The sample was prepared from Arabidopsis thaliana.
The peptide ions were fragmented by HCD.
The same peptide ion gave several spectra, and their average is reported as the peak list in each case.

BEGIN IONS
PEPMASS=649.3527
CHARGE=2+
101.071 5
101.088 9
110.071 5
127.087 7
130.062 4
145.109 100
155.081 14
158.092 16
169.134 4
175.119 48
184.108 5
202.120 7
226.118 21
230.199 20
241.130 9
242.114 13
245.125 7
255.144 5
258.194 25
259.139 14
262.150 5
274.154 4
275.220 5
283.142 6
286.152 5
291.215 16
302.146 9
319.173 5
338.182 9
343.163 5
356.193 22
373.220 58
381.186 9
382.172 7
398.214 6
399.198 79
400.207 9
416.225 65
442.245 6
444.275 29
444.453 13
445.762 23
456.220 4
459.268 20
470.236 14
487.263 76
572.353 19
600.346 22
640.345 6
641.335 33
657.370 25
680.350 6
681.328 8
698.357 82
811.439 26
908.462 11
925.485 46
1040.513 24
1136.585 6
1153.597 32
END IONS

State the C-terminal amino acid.
Arginine, i.e. R.

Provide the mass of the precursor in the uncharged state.
1296.691 Da, the result of (m/z minus 1.00728) times 2.

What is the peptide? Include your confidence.
1) (itraq4)-LDNLGPQPGSR, 0.99

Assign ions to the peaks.
175.119 (y1 +R), 262.150 (y2 +S), 319.173 (y3 +G), 416.225 (y4 +P), 641.335 (y6 +PQ), 698.357 (y7 +G), 811.439 (y8 +L), 925.485 (y9 +N), 1040.513 (y10 +D), 258.194 (b1 +(itraq4)-L), 373.220 (b2 +D), 487.263 (b3 +N), 600.346 (b4 +L), 657.370 (b5 +G), 158.092 (y1-NH3), 245.125 (y2-NH3), 302.146 (y3-NH3), 398.214 (y4-H2O), 399.198 (y4-NH3), 680.350 (y7-H2O), 681.328 (y7-NH3), 908.462 (y9-NH3), 470.236 (b3-NH3), 230.199 (a1), 459.268 (a3), 572.353 (a4), 640.345 (precursor-H2O²⁺), 127.087 (GP-CO internal), 155.081 (GP internal), 226.118 (PQ internal), 242.114 (PGS internal), 283.142 (GPQ internal), 343.163 (DNL internal), 101.071 (imm Q), 145.109 (whole tag), 400.207 (y4-NH3 iso1)

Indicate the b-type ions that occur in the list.
b1, b2, b3, b4 and b5.

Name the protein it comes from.
Large ribosomal subunit protein uL15c (RPL15, P25873), residues 83 to 93.

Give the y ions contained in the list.
y1, y2, y3, y4, y6, y7, y8, y9 and y10.